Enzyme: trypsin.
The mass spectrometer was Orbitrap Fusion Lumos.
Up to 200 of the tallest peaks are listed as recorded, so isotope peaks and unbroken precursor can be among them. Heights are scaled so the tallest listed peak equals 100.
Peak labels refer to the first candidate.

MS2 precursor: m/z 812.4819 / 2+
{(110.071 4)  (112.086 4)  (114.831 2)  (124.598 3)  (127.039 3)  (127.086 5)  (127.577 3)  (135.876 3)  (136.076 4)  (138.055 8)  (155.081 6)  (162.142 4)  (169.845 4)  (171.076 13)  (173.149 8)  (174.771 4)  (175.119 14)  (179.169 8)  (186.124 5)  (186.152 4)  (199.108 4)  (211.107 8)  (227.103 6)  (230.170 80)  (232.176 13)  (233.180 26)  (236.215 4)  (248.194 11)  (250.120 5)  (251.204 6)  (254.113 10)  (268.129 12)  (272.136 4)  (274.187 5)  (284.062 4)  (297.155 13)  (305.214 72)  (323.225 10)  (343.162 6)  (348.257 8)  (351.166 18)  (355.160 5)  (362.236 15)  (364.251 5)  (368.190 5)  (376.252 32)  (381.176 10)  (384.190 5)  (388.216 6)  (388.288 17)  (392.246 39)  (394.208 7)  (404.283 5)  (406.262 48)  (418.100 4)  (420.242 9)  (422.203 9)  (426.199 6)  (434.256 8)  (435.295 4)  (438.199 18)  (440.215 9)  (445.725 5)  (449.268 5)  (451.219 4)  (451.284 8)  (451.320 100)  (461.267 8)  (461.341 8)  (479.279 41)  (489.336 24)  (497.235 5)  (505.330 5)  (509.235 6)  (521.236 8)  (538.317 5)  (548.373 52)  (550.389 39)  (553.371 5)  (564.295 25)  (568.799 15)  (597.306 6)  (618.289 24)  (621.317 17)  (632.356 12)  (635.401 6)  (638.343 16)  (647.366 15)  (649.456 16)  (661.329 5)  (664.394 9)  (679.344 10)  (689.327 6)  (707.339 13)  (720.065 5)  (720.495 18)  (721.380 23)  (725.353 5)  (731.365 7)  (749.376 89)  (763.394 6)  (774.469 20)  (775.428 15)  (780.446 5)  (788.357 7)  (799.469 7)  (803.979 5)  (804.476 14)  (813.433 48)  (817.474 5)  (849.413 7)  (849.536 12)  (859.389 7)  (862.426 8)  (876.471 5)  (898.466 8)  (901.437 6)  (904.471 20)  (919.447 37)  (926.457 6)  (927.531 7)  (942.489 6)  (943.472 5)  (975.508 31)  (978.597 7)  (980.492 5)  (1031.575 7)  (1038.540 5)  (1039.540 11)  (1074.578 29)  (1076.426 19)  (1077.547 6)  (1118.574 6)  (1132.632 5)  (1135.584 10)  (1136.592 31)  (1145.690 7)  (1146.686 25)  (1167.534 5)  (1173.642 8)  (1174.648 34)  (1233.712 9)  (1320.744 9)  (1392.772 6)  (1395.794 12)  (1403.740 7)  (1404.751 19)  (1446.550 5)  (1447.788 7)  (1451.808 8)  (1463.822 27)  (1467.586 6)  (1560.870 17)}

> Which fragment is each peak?
| m/z | ion |
|---|---|
| 451.320 | y1 +K[+304.2071] |
| 550.389 | y2 +V |
| 649.456 | y3 +V |
| 720.495 | y4 +A |
| 849.536 | y5 +E |
| 1145.690 | y8 +PAQ |
| 392.246 | b1 +[+304.2071]-S |
| 479.279 | b2 +S |
| 647.366 | b4 +PA |
| 775.428 | b5 +Q |
| 904.471 | b6 +E |
| 975.508 | b7 +A |
| 1074.578 | b8 +V |
| 1173.642 | b9 +V |
| 461.267 | b2-H2O |
| 364.251 | a1 |
| 451.284 | a2 |
| 876.471 | a6 |
| 297.155 | internal PAQ |
| 384.190 | internal SPAQ |
| 426.199 | internal PAQE |
| 497.235 | internal PAQEA |
| 305.214 | intact tag |

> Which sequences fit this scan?
1. [+304.2071]-SSPAQEAVVK[+304.2071], 99%

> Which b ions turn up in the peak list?
b1, b2, b4, b5, b6, b7, b8 and b9.

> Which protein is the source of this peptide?
Copper-transporting ATPase 2 (Atp7b, Q64446), residues 147 to 156.

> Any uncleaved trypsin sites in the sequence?
Count: 0.

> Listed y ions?
y1, y2, y3, y4, y5 and y8.